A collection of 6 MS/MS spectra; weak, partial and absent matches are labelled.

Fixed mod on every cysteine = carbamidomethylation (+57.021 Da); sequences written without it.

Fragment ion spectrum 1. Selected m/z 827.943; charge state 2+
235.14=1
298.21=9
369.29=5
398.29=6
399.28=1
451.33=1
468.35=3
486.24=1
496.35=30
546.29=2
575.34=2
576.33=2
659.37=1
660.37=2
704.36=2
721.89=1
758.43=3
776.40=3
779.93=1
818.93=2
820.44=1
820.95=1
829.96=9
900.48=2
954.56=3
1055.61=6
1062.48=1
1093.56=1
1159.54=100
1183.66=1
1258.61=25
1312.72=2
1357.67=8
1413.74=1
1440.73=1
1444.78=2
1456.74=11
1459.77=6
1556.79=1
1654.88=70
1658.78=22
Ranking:
- VVVVVPNEEDWK[hydroxyisobutyryl]R 0.90
Peak assignments:
1159.54: y8
1654.88: p
496.35: b5
1258.61: y9
1456.74: y11
298.21: b3
1357.67: y10
468.35: a5
818.93: p-H2O^2
1062.48: y7

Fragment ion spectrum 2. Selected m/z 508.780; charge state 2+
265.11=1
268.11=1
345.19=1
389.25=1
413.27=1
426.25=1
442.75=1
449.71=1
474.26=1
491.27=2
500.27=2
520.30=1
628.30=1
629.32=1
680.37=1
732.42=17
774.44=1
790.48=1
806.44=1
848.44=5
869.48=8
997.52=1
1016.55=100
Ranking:
- FHK[hydroxyisobutyryl]ETLR 0.90
Peak assignments:
1016.55: p
732.42: y5
869.48: y6
500.27: p-NH3^2
389.25: y3
426.25: y6-H2O^2
628.30: b4

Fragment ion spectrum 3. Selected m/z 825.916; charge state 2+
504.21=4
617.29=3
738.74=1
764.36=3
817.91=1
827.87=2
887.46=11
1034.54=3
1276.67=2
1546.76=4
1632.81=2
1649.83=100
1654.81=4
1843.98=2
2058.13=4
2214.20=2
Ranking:
- CK[hydroxyisobutyryl]ELFPVQMEGVK 0.40
Peak assignments:
887.46: y8
504.21: b3
764.36: b5
617.29: b4
1034.54: y9
1276.67: y11

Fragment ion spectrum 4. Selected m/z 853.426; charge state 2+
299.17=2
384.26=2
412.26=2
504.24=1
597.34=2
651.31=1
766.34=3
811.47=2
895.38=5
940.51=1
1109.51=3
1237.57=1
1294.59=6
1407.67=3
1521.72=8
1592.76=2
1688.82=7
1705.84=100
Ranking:
- LANIGQK[hydroxyisobutyryl]EDFEEAR 0.90
Peak assignments:
1705.84: p
1521.72: y12
1294.59: y10
895.38: y7
766.34: y6
1109.51: y8
1407.67: y11
811.47: b7
384.26: a4
299.17: b3
1592.76: y13
412.26: b4
597.34: b6
651.31: y5
1237.57: y9
504.24: y4
940.51: b8

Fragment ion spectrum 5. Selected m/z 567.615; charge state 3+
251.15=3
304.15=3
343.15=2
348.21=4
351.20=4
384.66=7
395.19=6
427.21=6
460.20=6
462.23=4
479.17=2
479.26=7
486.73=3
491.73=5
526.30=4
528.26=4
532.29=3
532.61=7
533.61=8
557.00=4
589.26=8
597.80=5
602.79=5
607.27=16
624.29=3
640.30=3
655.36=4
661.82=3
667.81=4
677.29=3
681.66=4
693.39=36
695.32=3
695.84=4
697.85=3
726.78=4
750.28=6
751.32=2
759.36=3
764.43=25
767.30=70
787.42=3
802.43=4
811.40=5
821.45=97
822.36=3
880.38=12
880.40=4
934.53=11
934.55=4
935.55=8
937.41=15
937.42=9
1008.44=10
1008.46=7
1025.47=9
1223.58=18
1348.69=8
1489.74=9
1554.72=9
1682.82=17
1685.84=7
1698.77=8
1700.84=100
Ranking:
- KDFESCLGAK[hydroxyisobutyryl]QGFK 0.90
Peak assignments:
821.45: y7
767.30: b6
693.39: y5
764.43: y6
607.27: b5
937.41: b8
880.38: b7
934.53: y8
1008.44: b9
1554.72: b13
589.26: b5-H2O
479.26: y4
460.20: b8-H2O^2
750.28: b6-NH3
602.79: b10-H2O^2
462.23: y4-NH3
351.20: y3
695.32: b12-H2O^2
479.17: int. DFES

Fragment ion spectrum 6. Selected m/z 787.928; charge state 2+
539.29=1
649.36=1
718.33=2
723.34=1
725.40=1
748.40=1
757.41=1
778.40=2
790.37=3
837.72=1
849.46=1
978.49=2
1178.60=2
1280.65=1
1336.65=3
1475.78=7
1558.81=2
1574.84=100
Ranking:
- VPVTSLETCK[hydroxyisobutyryl]QVK 0.30
- VPVTSLETCKQVK[hydroxyisobutyryl] 0.05
The fragments leave the site open.
Peak assignments for the first candidate:
1574.84: p
1475.78: y12
978.49: y7
1178.60: y9
748.40: y5
849.46: y6

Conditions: Species sampled: Mus musculus. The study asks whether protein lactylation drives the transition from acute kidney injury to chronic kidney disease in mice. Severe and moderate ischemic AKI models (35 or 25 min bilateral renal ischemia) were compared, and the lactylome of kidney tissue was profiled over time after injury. Proteolysis: trypsin. Instrument used: timsTOF Pro. The peak lists were processed by MaxQuant, which moves fragments of known charge to their 1+ m/z.